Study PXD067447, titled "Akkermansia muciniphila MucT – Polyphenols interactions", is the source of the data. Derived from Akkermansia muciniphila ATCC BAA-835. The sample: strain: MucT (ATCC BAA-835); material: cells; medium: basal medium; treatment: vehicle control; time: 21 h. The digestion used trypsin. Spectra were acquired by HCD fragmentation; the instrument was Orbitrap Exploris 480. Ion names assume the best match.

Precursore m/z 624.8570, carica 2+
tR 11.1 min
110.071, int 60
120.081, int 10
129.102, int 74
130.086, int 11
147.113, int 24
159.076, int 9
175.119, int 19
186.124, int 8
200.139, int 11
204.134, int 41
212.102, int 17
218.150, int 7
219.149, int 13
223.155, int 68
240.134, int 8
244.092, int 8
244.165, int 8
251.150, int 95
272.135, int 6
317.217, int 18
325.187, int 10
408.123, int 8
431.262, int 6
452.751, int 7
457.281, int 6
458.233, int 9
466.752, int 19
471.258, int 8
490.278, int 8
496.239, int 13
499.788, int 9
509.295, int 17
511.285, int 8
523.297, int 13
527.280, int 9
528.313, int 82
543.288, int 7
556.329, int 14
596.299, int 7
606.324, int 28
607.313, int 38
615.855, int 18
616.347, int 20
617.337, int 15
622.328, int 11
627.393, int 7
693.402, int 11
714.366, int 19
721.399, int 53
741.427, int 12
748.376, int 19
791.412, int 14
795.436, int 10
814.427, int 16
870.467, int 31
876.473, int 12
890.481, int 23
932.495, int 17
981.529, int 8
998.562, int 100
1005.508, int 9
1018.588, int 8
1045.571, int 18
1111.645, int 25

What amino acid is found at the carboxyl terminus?
The residue is lysine (K).

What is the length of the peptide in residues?
11 residues long.

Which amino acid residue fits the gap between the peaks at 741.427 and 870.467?
Difference 129.040, in line with glutamate (E) (residue mass 129.043).

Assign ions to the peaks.
147.113 y1 | 204.134 y2 | 317.217 y3 | 431.262 y4 | 528.313 y5 | 741.427 y7 | 870.467 y8 | 998.562 y9 | 499.788 y9^2 | 1111.645 y10 | 556.329 y10^2 | 251.150 b2 | 622.328 b5 | 721.399 b6 | 932.495 b8 | 466.752 b8^2 | 1045.571 b9 | 523.297 b9^2 | 129.102 y1-H2O | 130.086 y1-NH3 | 186.124 y2-H2O | 511.285 y5-NH3 | 981.529 y9-NH3 | 490.278 b4-H2O | 458.233 b8-NH3^2 | 543.288 b10-NH3^2 | 223.155 a2 | 693.402 a6 | 615.855 p-H2O^2 | 616.347 p-NH3^2 | 212.102 internal PN | 244.092 internal EN | 325.187 internal PNI | 471.258 internal KENV | 110.071 immonium H

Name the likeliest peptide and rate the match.
HLKENVPNIGK, 0.99

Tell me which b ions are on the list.
b2, b5, b6, b8 and b9.

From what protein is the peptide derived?
2-isopropylmalate synthase (leuA, B2ULC1), residues 187 to 197.

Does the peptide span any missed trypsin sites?
Cleavage was missed after K3, for a total of 1.